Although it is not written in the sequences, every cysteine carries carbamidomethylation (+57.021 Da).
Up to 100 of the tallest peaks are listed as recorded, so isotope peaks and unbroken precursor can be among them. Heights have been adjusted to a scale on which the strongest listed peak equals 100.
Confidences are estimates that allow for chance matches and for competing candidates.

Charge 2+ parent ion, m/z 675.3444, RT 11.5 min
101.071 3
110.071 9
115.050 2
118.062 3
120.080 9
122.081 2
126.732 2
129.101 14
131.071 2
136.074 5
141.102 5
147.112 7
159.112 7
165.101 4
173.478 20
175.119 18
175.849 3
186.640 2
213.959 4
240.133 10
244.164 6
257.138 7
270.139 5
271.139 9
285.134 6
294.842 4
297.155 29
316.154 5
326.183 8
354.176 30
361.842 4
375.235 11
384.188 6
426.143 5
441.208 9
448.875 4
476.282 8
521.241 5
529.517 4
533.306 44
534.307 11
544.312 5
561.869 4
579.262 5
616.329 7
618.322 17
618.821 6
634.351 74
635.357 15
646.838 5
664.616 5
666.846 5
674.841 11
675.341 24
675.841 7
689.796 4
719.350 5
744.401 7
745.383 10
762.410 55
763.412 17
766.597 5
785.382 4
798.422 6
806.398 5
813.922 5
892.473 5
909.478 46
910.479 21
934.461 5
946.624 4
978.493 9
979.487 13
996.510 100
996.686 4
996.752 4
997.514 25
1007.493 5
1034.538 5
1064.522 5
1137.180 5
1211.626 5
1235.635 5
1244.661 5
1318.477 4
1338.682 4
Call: (-17.03)-QK(+114.04)SFQTGTSIR (prob. 99%)
Theoretical neutral mass: 1348.6735 Da
Explained intensity: 61%
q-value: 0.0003
Source protein: Protein transport protein Sec24A (Sec24a, Q3U2P1)
Protein's organism: Mus musculus
Neutral mass: 1348.674 Da
Residues whose order the peaks leave open: Q1-K2, S9-I10
Peak identities: y1 175.119 | y3 375.235 | y4 476.282 | y5 533.306 | y6 634.351 | y7 762.410 | y8 909.478 | y9 996.510 | b2 354.176 | b3 441.208 | y7-H2O 744.401 | y7-NH3 745.383 | y9-H2O 978.493 | y9-NH3 979.487 | a2 326.183 | prec(2+) 675.341 | immonium Q 101.071 | immonium F 120.080 | y5 13C 534.307 | y6 13C 635.357 | prec(2+) 13C 675.841 | y7 13C 763.412 | y8 13C 910.479 | y9 13C 997.514

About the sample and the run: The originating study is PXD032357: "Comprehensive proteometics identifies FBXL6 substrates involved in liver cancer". The sample is from Mus musculus. The sample: material: liver tissue; health: hepatocellular carcinoma. The enzyme used for digestion was trypsin. Fragmentation: HCD; instrument: Orbitrap Fusion.